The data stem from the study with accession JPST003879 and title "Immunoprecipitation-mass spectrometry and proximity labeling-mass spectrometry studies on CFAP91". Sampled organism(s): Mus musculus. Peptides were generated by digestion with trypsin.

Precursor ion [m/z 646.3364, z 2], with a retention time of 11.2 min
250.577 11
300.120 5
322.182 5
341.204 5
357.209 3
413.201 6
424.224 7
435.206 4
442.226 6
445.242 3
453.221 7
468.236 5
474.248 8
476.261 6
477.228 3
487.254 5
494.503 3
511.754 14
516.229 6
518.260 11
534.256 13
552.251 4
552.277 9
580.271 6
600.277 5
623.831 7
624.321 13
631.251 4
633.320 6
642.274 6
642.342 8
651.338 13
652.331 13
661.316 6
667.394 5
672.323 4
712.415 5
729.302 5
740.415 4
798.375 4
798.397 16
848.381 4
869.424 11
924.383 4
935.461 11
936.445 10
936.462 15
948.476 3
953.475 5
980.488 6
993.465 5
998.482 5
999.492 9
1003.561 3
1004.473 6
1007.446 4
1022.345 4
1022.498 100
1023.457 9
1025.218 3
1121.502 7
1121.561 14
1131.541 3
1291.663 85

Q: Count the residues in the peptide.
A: It has 10 residues.

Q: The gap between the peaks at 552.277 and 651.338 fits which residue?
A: The distance between the peaks is 99.061, which fits the residue mass of valine (V), 99.068.

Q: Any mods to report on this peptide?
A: Yes, it bears carbamidomethylation on the N-terminus.

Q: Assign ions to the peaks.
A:
- y_4+, 552.277
- y_5+, 651.338
- y_6+, 798.397
- y_7+, 935.461
- y_7++, 468.236
- y_8+, 1022.498
- y_8++, 511.754
- y_9+, 1121.561
- b_3+, 357.209
- b_6+, 740.415
- b_8+, 998.482
- y_4-H2O+, 534.256
- y_5-H2O+, 633.320
- y_8-H2O+, 1004.473
- b_4-H2O+, 476.261
- b_8-H2O+, 980.488
- a_6+, 712.415

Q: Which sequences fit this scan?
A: {"[Carbamidomethyl]-LVSHFVEEFK": "high"}

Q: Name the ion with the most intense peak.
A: The ion at m/z 1022.498 is y_8+, corresponding to the last 8 residues (SHFVEEFK), charge 1+.

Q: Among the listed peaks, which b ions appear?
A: b3, b6 and b8.

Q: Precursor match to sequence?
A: The error is -2.0 ppm relative to the theoretical m/z of 646.3377.